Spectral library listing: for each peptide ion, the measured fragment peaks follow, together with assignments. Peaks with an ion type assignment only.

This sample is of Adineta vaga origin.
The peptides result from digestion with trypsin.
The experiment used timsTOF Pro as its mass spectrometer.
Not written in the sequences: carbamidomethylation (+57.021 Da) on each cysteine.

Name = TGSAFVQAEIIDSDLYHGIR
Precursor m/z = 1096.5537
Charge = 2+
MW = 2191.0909
[345.226,305] y3+
[375.206,151] FVQ internal
[436.219,640] a5+
[446.204,385] b5-H2O+
[464.215,187] b5+
[482.283,397] y4+
[535.290,703] a6+
[545.273,207] b6-H2O+
[563.283,533] b6+
[645.345,308] y5+
[673.339,141] b7-H2O+
[691.344,971] b7+
[758.434,190] y6+
[815.404,179] y14++
[864.945,205] y15++
[891.419,184] b9+
[960.488,869] y8+
[1004.509,999] b10+
[1087.554,553] precursor-H2O++
[1188.595,856] y10+
[1301.687,272] y11+
[1430.744,213] y12+
[1501.767,166] y13+
Posterior probability: 99%

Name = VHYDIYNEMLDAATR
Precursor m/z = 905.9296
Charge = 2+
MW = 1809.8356
[237.135,206] b2+
[400.199,216] b3+
[416.160,131] HYD internal
[418.244,530] y4+
[515.225,585] b4+
[600.316,233] a5+
[628.310,999] b5+
[646.359,197] y6+
[777.396,312] y7+
[787.869,102] y13++
[791.367,308] b6+
[856.391,492] y14++
[856.893,873] y14++ M+1
[897.413,634] precursor-NH3++
[1020.474,631] y9+
[1183.551,536] y10+
[1296.633,104] y11+
[1411.662,111] y12+
[1412.662,143] y12+ M+1
[1574.714,149] y13+
Posterior probability: 99%